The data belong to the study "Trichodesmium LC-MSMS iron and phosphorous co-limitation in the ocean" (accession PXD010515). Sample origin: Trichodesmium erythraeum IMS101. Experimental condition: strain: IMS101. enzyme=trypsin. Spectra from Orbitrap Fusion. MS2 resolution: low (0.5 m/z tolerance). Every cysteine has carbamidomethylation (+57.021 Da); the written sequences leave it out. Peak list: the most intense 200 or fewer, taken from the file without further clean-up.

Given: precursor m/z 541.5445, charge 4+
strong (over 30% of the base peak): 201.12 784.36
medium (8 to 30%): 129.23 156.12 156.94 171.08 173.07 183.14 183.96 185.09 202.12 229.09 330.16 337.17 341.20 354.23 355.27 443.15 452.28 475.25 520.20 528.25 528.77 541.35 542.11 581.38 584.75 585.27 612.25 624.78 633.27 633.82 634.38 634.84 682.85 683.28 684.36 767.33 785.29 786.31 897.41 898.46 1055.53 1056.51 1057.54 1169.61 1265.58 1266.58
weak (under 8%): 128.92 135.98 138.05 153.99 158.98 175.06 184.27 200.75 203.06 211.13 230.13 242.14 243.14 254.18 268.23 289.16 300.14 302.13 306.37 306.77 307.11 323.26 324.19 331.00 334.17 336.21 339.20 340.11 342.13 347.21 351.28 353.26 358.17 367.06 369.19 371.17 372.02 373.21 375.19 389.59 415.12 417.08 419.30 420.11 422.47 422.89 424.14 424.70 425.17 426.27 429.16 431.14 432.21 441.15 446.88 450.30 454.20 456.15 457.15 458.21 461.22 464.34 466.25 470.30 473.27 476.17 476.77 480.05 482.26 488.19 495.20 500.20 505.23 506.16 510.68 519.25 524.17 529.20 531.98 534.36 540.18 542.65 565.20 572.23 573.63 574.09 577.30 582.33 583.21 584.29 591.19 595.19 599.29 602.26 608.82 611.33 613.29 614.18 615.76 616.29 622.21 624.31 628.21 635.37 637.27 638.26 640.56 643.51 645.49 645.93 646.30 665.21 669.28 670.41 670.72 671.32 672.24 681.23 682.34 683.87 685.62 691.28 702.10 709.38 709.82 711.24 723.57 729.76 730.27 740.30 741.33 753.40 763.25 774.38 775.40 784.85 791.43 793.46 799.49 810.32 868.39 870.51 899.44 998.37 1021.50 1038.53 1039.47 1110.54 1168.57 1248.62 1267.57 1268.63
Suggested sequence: DIAEELKVPLGTLTAHWNR
Match probability: 99%
PTMs: none | Calculated monoisotopic mass: 2162.1484 Da | Cleavages seen: 15 of 18 | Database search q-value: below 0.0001 | Protein match: Sigma-70 family RNA polymerase sigma factor (Tery_4961, Q10V49) | Location: 208-226 | Organism: Trichodesmium erythraeum | Measured neutral mass: 2162.149 Da | Stretches of unproven order: D1-I2, E5-L6, G11-T12
Annotation:
- y1, 175.06
- a2, 201.12
- b2, 229.09
- y2, 289.16
- b3, 300.14
- b4, 429.16
- y3, 475.25
- y3 M+1, 476.17
- y9^2+, 528.77
- y10^2+, 585.27
- y4, 612.25
- y4 M+1, 613.29
- y11^2+, 633.27
- b6, 671.32
- y12^2+, 682.85
- y5, 683.28
- y6-17 or b15-18^2+, 767.33
- y6, 784.36
- y7, 897.41
- y9, 1055.53
- y9 M+1, 1056.51
- y10, 1168.57
- y11, 1265.58